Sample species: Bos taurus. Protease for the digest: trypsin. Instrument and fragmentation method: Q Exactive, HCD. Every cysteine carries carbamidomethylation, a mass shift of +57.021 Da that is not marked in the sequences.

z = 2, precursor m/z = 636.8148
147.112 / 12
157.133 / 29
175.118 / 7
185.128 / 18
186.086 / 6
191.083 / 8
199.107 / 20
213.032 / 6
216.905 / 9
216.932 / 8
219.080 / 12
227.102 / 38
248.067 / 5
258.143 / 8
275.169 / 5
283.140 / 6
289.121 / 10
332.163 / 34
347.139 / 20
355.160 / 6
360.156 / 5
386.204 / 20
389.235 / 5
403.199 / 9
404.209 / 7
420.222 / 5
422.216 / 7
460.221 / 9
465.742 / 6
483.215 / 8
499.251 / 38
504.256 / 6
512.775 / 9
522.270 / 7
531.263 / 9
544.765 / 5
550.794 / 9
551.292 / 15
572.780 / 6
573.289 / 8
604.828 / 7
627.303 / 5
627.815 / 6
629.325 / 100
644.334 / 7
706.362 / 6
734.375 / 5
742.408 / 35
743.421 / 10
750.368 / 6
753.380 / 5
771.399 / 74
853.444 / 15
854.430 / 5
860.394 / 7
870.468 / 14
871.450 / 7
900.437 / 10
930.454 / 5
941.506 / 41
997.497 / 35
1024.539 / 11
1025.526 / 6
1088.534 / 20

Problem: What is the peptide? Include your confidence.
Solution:
* AGFPEPTNNTPK, confident

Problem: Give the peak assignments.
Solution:
147.11 y1
573.29 y5
771.40 y7
386.20 y7 2+
900.44 y8
997.50 y9
499.25 y9 2+
572.78 y10 2+
753.38 y7-H2O
627.82 prec-H2O 2+
Further peaks fit a co-eluting peptide: AIM(ox)AQLPQEQK/2 at m/z 636.83, with b2 185.13, y2 275.17, b3 332.16, b4 403.20, y5 629.33, y6 742.41, y7 870.47, y8 941.51, y9 1088.53